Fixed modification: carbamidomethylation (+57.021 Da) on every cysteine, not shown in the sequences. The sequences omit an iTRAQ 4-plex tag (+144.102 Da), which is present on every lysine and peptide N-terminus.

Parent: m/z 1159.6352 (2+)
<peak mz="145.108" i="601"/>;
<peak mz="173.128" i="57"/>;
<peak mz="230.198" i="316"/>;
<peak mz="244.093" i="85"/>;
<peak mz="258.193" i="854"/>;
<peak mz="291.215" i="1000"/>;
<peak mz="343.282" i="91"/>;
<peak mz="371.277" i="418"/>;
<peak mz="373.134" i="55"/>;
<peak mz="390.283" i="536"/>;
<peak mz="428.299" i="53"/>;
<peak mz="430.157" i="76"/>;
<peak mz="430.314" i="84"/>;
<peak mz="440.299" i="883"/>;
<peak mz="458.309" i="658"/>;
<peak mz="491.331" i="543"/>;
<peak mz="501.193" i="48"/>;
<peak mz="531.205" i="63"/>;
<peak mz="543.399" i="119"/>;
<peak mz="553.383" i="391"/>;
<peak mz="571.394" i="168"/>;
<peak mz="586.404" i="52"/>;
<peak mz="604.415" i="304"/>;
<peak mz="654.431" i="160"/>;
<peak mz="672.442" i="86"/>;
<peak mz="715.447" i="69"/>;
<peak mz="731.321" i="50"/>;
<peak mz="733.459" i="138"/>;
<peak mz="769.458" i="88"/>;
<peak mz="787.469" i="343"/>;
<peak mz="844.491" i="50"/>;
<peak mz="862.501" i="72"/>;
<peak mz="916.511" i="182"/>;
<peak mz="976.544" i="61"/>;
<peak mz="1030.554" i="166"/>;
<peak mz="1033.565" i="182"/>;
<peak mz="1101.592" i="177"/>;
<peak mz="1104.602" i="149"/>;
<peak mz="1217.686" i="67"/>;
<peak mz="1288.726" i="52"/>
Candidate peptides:
- LISLTDENALAGNEELTVK | firm, 99%
Mods: only the fixed ones
Precursor mass error: -2.7 ppm
Protein: Endoplasmin (Hsp90b1, P08113)
Taxon: Mus musculus
Residues the ladder does not order: none
Peak identities: 145.108 cleaved tag | 230.198 a1 | 244.093 int. EN | 258.193 b1 | 291.215 y1 | 343.282 a2 | 371.277 b2 | 373.134 int. NEE | 390.283 y2 | 430.157 int. DENA | 430.314 a3 | 440.299 b3-H2O | 458.309 b3 | 491.331 y3 | 543.399 a4 | 553.383 b4-H2O | 571.394 b4 | 586.404 y4-H2O | 604.415 y4 | 654.431 b5-H2O | 672.442 b5 | 715.447 y5-H2O | 733.459 y5 | 769.458 b6-H2O | 787.469 b6 | 844.491 y6-H2O | 862.501 y6 | 916.511 b7 | 976.544 y7 | 1030.554 b8 | 1033.565 y8 | 1101.592 b9 | 1104.602 y9 | 1217.686 y10 | 1288.726 y11

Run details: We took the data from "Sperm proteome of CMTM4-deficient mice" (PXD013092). The sample under study is from Mus musculus. Sample conditions: material: sperm; itraq mix: Cmtm4 knockout and wild type. Cleavage enzyme: trypsin. Instrument: Q Exactive.